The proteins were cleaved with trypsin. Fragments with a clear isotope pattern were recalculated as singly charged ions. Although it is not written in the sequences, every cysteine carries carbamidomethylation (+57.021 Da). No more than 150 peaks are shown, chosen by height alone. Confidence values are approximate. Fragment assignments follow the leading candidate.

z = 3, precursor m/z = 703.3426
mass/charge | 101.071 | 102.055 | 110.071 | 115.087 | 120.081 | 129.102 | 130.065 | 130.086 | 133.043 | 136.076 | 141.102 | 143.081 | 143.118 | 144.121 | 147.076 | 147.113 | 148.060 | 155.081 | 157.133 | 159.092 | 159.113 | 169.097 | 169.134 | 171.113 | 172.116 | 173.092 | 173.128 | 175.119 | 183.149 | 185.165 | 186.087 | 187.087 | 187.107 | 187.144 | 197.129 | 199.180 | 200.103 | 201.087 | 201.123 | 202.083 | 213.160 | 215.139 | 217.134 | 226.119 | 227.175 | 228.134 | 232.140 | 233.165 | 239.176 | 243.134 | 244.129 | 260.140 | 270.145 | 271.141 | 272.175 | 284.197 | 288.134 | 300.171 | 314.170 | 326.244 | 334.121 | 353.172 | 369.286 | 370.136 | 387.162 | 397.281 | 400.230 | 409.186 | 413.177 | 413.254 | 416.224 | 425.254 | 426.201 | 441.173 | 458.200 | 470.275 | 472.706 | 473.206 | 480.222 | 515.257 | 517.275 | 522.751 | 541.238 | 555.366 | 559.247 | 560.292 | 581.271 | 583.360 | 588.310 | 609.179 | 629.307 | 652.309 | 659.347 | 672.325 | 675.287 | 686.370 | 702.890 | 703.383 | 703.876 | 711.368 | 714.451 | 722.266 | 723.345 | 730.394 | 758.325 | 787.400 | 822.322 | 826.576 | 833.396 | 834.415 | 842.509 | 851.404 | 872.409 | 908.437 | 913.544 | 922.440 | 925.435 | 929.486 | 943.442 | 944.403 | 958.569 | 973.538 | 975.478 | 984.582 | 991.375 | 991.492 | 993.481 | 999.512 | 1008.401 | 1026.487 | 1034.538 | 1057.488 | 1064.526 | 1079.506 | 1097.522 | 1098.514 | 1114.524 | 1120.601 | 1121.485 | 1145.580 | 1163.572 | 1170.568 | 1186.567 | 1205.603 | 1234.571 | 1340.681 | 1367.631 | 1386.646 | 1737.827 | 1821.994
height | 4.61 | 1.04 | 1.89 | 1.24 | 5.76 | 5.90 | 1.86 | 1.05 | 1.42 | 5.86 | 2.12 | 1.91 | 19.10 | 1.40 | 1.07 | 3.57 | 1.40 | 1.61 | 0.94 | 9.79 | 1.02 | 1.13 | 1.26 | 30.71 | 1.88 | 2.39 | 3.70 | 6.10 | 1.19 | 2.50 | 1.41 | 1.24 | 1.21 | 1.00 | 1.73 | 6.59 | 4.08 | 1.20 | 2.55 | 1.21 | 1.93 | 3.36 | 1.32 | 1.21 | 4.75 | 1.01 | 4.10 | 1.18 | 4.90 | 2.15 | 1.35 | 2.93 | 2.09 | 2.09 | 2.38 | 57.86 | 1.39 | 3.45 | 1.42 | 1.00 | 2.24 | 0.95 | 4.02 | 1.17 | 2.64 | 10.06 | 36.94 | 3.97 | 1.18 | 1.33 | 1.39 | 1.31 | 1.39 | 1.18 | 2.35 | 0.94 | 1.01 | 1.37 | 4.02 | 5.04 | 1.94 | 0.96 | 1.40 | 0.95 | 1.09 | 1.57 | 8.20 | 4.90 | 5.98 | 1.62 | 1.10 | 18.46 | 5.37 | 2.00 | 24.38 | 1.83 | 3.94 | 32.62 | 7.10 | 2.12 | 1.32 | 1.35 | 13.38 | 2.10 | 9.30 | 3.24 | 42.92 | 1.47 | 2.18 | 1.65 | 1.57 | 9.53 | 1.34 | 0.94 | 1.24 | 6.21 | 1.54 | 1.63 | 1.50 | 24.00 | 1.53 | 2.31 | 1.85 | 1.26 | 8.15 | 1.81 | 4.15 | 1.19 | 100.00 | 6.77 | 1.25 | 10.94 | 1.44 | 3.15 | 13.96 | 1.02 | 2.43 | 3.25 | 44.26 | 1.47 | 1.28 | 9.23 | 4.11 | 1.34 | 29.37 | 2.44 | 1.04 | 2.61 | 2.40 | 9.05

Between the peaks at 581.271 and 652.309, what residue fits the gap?
With a residue mass of 71.037, alanine (A) matches the gap of 71.038.

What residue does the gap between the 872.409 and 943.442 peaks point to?
The gap comes to 71.033. The residue that fits is alanine (A), residue mass 71.037.

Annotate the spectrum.
652.31 y6, 1097.52 b13-H2O, 723.35 y7, 851.40 y8, 581.27 y5, 1026.49 b12-H2O, 922.44 y9, 175.12 y1, 588.31 y6-CH4SO, 659.35 y7-CH4SO, 101.07 immonium Q, 993.48 y10, 1186.57 b14, 480.22 y4, 409.19 y3, 787.40 y8-CH4SO, 387.16 b5, 458.20 b6, 833.40 y8-H2O, 672.33 b8, 517.28 y5-CH4SO, 925.44 b11-H2O, 943.44 b11, 541.24 b7-H2O, 426.20 y8++, 416.22 y4-CH4SO, 872.41 b10, 202.08 b3, 441.17 b6-NH3, 370.14 b5-NH3, 559.25 b7, 102.06 immonium E, 353.17 y7-H2O++

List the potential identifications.
* GGSNAATIEAATAAAQAATASM[Oxidation]R (secure)